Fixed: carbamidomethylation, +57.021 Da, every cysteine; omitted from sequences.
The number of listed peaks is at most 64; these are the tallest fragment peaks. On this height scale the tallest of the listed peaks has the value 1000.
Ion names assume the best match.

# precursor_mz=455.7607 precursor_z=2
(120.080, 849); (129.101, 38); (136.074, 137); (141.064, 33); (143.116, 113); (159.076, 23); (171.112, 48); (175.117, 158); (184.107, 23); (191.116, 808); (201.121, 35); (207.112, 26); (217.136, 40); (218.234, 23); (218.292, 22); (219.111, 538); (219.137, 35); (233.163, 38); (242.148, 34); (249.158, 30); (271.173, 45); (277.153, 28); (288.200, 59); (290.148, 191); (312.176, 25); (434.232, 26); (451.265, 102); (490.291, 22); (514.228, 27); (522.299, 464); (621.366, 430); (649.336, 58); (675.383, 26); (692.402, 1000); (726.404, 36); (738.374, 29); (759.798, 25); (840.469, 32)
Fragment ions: 175.117: y1 +R, 288.200: y2 +L, 451.265: y3 +Y, 522.299: y4 +A, 621.366: y5 +V, 692.402: y6 +A, 219.111: b2 +AF, 290.148: b3 +A, 271.173: y2-NH3, 434.232: y3-NH3, 675.383: y6-NH3, 191.116: a2, 143.116: AV-CO internal, 171.112: AV internal, 242.148: AVA internal, 249.158: YL-CO internal, 277.153: YL internal, 120.080: immonium F, 136.074: immonium Y
First choice: AFAVAYLR
Reliability: confident
Elemental formula: C44H67N11O10 | Calculated monoisotopic mass: 909.5072 Da | Precursor mass error: -0.4 ppm | Explained intensity: 90% | Bond coverage: 6 of 7 | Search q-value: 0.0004 | Precursor neutral mass: 909.507 Da

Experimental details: The peptides come from proteins digested with trypsin. Fragmentation: HCD; instrument: Orbitrap Exploris 480.